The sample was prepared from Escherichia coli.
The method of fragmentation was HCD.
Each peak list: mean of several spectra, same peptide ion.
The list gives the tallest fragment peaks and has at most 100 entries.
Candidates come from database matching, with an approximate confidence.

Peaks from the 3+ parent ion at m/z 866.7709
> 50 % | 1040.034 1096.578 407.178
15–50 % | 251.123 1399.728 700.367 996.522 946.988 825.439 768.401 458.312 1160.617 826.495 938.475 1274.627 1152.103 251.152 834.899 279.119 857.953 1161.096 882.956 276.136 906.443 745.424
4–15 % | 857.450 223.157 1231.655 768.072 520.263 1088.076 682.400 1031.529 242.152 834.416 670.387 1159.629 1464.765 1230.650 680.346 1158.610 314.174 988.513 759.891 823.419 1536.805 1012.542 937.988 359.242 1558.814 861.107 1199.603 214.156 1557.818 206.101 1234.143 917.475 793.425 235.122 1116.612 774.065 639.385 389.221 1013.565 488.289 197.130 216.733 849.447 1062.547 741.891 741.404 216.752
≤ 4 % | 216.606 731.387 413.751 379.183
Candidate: MFQLSVQDIHPGEKAGDKEEAIR
Est. probability: 0.99
Modifications: none
Theoretical neutral mass: 2597.2908 Da
Backbone bonds with an ion: 16 of 22
Source protein: Multiphosphoryl transfer protein (fruB, P69811)
Order not shown by the fragments: P11-E13, G16-D17, K18-E19, A21-R23
Fragment annotation: y19²⁺ (1040.034); y20²⁺ (1096.578); b3 (407.178); a2 (251.123); y13 (1399.728); y13²⁺ (700.367); y18²⁺ (996.522); y17²⁺ (946.988); y15²⁺ (825.439); y21²⁺ (1160.617); y17-NH3²⁺ (938.475); y21-NH3²⁺ (1152.103); internal IH (251.152); b2 (279.119); y16²⁺ (882.956); internal FQ (276.136); y6 (745.424); internal IH-CO (223.157); b4 (520.263); y20-NH3²⁺ (1088.076); y19-NH3²⁺ (1031.529); internal QL (242.152); b7 (834.416); internal EAI (314.174); y9 (988.513); y14-H2O²⁺ (759.891); y14 (1536.805); y17-H2O²⁺ (937.988); y3 (359.242); prec-NH3³⁺ (861.107); b10 (1199.603); internal QL-CO (214.156); y22²⁺ (1234.143); y8 (917.475); internal HP (235.122); y10 (1116.612); y21³⁺ (774.065); internal FQL (389.221); y4 (488.289); b9 (1062.547); y20³⁺ (731.387); a3 (379.183)